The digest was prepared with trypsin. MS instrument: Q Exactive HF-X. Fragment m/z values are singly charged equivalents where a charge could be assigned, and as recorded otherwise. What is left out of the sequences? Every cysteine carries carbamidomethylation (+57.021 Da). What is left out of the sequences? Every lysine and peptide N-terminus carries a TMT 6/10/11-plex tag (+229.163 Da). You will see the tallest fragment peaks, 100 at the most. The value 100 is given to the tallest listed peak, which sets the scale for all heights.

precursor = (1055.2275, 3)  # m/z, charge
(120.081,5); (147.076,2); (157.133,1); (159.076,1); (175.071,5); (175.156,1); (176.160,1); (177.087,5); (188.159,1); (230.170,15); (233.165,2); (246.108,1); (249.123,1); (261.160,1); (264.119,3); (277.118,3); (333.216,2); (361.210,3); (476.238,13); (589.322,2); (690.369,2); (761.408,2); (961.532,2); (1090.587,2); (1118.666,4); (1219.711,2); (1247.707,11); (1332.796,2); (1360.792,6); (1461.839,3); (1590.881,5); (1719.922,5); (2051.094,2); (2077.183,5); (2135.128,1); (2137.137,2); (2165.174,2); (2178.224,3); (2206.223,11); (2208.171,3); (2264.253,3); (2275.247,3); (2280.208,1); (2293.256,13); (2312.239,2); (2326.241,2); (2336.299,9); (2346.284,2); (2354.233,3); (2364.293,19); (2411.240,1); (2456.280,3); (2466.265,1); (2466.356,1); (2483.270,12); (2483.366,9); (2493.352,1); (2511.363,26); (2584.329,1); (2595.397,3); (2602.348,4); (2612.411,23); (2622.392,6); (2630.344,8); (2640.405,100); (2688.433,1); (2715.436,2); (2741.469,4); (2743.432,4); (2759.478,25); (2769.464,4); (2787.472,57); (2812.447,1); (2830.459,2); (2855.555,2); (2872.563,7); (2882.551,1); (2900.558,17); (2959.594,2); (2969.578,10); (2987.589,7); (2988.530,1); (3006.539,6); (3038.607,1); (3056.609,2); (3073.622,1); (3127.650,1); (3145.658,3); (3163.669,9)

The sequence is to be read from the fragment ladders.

The 3+ precursor at m/z 1055.2275 corresponds to a neutral mass of 3162.661 Da.

The y-ion series, read from the C-terminus, with a start of 19.018 (water plus a proton):
y2 177.087: +158.069 = a gap that fits A + S, or G + T (order open)
y3 264.119: +87.032 = S
y(n) 2688.433: +2424.314 = a stretch that the mass alone does not identify
End of the y ladder to MH+: 475.23 = a gap that fits D + M, after taking off the terminal +229.16 (order open)

Take a proton (1.007) as the start and read the b series from the N-terminus:
b1 361.210: +360.203 = M with the terminal +229.16
b2 476.238: +115.028 = D
b3 589.322: +113.084 = L/I
b4 690.369: +101.047 = T
b5 761.408: +71.039 = A
b6 1118.666: +357.258 = K(+229.16)
b7 1247.707: +129.041 = E
b8 1360.792: +113.085 = L/I
b9 1461.839: +101.047 = T
b10 1590.881: +129.042 = E
b11 1719.922: +129.041 = E
b12 2077.183: +357.261 = K(+229.16)
b13 2206.223: +129.040 = E
b14 2293.256: +87.033 = S
b15 2364.293: +71.037 = A
b16 2511.363: +147.070 = F
b17 2640.405: +129.042 = E
b18 2787.472: +147.067 = F
b19 2900.558: +113.086 = L/I
b20 2987.589: +87.031 = S
Delta mass, final b ion to full peptide (MH+ minus water): 158.07 = a gap that fits A + S, or G + T (order open)

Together the steps give MDLTAKELTEEKESAFEFLS[158.069], with each open stretch written as its mass. Any L could be I.

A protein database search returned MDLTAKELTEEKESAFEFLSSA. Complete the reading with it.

SA accounts for the 158.069 gap (calc. 158.069).
The whole peptide comes to 3162.661 Da, against 3162.661 measured.

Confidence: almost certain, 99%
Labelled peaks:
- imm(F), 120.08
- internal-SS-28, 147.08
- y2-18, 159.08
- internal-SS, 175.07
- y2, 177.09
- tag ion, 230.17
- internal-FL-28, 233.17
- y3-18, 246.11
- internal-FE-28, 249.12
- internal-FL, 261.16
- y3, 264.12
- internal-FE, 277.12
- a1, 333.22
- b1, 361.21
- b2, 476.24
- b3, 589.32
- b4, 690.37
- b5, 761.41
- b6, 1118.67
- a7, 1219.71
- b7, 1247.71
- a8, 1332.80
- b8, 1360.79
- b9, 1461.84
- b10, 1590.88
- b11, 1719.92
- b12, 2077.18
- a13, 2178.22
- b13, 2206.22
- b14-18, 2275.25
- b14, 2293.26
- a15, 2336.30
- b15-18, 2346.28
- b15, 2364.29
- y18-18, 2456.28
- a16, 2483.37
- b16-18, 2493.35
- b16, 2511.36
- a17, 2612.41
- b17-18, 2622.39
- b17, 2640.41
- y20, 2688.43
- a18, 2759.48
- b18-18, 2769.46
- b18, 2787.47
- a19, 2872.56
- b19-18, 2882.55
- b19, 2900.56
- a20, 2959.59
- b20-18, 2969.58
- b20, 2987.59
- b21-18, 3056.61
- parent, 3163.67